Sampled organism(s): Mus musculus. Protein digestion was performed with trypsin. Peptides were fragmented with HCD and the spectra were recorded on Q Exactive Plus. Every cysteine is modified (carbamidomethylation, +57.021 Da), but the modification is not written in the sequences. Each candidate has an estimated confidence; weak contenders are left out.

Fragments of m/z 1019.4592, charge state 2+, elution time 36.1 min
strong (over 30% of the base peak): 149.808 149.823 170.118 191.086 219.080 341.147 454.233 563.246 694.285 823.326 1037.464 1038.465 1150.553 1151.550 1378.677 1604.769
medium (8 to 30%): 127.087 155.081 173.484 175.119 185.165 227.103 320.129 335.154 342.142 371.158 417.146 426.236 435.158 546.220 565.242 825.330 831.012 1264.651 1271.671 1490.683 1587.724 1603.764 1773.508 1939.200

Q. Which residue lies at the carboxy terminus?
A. Arginine, symbol R.

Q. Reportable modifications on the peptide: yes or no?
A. Yes, it carries oxidation on M1 and hydroxyisobutyrylation on K10.

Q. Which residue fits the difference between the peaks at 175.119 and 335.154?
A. The two peaks differ by 160.035; this matches cysteine (C) with carbamidomethylation, residue mass 160.031.

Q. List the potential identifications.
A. M[Oxidation]ATDPENIIK[hydroxyisobutyryl]EMPMCR (confidence 0.90)

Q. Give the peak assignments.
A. y4 at 563.246, b2 at 219.080, y7 at 1037.464, a2 at 191.086, y8 at 1150.553, y5 at 694.285, PEN internal at 341.147, y6 at 823.326, PENI internal at 454.233, b2-CH4SO at 155.081, y4-NH3 at 546.220, y1 at 175.119, b4-CH4SO at 371.158, b4 at 435.158, PE internal at 227.103, b4-H2O at 417.146, b3 at 320.129, y12 at 1603.764, y2 at 335.154

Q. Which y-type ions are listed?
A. y1, y2, y4, y5, y6, y7, y8 and y12.

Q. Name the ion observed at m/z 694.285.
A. m/z 694.285 corresponds to y5, i.e. the last 5 residues (MPMCR), charge 1+.